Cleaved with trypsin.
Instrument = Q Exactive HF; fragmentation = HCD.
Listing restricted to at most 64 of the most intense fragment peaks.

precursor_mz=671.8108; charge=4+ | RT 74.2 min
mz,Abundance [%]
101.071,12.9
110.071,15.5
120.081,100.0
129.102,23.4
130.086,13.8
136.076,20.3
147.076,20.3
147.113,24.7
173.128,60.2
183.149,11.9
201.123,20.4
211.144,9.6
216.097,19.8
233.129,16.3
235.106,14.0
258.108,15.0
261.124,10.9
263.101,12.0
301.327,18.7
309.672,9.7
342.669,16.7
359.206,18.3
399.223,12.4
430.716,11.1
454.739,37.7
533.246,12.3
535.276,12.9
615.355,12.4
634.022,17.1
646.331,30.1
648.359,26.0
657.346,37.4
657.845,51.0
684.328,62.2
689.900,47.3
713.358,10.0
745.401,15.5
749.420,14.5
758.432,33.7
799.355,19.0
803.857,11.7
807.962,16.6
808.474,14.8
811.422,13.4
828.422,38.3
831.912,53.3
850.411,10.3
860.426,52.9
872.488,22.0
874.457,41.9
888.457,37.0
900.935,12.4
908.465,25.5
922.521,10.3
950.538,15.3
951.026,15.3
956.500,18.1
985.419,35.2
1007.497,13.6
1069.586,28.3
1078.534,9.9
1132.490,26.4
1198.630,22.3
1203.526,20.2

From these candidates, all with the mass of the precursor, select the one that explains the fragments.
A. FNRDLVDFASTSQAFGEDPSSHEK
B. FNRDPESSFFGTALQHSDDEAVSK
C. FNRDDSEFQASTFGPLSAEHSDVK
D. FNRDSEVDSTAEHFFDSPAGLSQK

FNRDLVDFASTSQAFGEDPSSHEK (A).

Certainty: 0.99
Assignments: y1 at 147.11, y6 at 684.33, y6++ at 342.67, y7 at 799.36, y9 at 985.42, y10 at 1132.49, y11 at 1203.53, y15++ at 803.86, b4 at 533.25, b5 at 646.33, b6 at 745.40, b7 at 860.43, b7++ at 430.72, b8 at 1007.50, b9 at 1078.53, b15++ at 850.41, y1-H2O at 129.10, y1-NH3 at 130.09, immonium Q at 101.07, immonium H at 110.07, immonium F at 120.08